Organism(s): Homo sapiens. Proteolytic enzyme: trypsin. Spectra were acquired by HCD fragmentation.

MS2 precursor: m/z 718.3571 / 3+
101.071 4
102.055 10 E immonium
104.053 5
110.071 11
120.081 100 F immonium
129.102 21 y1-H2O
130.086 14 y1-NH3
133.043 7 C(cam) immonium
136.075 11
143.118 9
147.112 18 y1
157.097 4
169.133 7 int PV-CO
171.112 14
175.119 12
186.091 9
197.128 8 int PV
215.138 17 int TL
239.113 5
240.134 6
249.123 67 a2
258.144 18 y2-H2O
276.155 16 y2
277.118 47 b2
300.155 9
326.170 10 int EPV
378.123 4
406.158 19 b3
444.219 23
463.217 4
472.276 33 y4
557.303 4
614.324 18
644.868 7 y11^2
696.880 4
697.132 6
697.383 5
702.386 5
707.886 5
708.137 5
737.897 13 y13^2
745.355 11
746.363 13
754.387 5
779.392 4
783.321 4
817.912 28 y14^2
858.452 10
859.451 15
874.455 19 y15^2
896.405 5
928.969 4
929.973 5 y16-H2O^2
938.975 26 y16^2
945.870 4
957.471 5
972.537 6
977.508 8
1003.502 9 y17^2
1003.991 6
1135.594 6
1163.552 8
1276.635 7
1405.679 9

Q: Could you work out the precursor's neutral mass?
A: From (m/z − 1.00728) × 3 we get 2152.049 Da.

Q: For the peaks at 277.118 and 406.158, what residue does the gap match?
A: The residue mass of glutamate (E) is 129.043, which matches the gap of 129.040.

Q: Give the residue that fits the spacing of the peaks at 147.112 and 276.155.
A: The gap equals 129.043 and corresponds to glutamate (E), which has a residue mass of 129.043.

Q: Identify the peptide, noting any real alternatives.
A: FEELC(cam)ADLFRGTLEPVEK
Estimated probability: 99%
Looks chimeric with: AVEYLLMGIPGDR/2 at m/z 717.38, with b2 171.112, y1 175.119, b3 300.155, y4 444.219, b4 463.217, y5 557.303, y6 614.324, y8 858.452